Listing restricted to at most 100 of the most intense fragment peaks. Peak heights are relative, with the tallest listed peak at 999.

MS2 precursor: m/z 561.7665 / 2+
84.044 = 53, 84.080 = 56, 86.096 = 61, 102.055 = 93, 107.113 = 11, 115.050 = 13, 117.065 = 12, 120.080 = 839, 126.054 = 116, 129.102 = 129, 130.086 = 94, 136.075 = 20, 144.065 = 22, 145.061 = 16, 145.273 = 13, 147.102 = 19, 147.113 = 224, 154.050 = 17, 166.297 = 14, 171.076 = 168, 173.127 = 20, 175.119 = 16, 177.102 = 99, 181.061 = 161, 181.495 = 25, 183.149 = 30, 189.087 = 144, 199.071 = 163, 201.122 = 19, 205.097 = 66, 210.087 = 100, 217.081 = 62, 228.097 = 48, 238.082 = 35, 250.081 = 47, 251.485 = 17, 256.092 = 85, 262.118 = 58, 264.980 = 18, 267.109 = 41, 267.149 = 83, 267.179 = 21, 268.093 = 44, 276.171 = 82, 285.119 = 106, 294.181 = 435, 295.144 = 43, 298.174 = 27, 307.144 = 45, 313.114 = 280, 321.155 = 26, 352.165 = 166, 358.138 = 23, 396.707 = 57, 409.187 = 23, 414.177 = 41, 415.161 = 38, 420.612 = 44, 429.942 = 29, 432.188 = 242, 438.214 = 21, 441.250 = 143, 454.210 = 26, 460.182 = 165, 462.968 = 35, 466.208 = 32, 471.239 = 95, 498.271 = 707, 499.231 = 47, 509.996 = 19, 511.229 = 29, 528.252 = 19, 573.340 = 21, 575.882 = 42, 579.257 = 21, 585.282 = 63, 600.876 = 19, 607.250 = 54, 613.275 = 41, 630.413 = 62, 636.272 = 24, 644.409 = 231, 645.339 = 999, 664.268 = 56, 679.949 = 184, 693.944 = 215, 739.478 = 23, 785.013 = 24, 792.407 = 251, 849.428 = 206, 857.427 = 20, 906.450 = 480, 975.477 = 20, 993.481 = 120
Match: ESGGFFGFFK
ID confidence: secure
Next best: -
Modifications: none
Elemental formula: C56H71N11O14
Monoisotopic mass: 1121.5182 Da
Explained intensity: 69%
Cleavages seen: 9 of 9
From protein: Transmembrane protein (TGME49_204340, S8F2P8)
Location: 589-598
Species: Toxoplasma gondii
Order not shown by the fragments: none
Fragment ions: imm. E-H2O at 84.044 | imm. K-NH3 at 84.080 | a1 at 102.055 | internal-GG at 115.050 | internal-SG-CO at 117.065 | imm. F at 120.080 | y1-H2O at 129.102 | y1-NH3 at 130.086 | internal-SG at 145.061 | y1 at 147.113 | internal-GF-CO at 177.102 | a2 at 189.087 | b2-H2O at 199.071 | internal-GF at 205.097 | b2 at 217.081 | b3-H2O at 256.092 | internal-GGF at 262.118 | internal-FF-CO at 267.149 | y2-H2O at 276.171 | y2 at 294.181 | internal-FF at 295.144 | b4-H2O at 313.114 | internal-GFF at 352.165 | y6++ at 396.707 | internal-GGFF at 409.187 | y3 at 441.250 | b5-H2O at 460.182 | y4 at 498.271 | internal-FFGF at 499.231 | b6-H2O at 607.250 | y5 at 645.339 | b7-H2O at 664.268 | y6 at 792.407 | y7 at 849.428 | y8 at 906.450 | y9-H2O at 975.477 | y9 at 993.481

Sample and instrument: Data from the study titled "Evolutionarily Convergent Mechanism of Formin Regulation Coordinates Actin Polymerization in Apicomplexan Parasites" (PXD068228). Sampled organism(s): Toxoplasma gondii ME49. Experimental condition: strain: ME49; extract: in-gel tryptic digest. Digestion of the proteins employed trypsin. Acquired on Orbitrap Eclipse.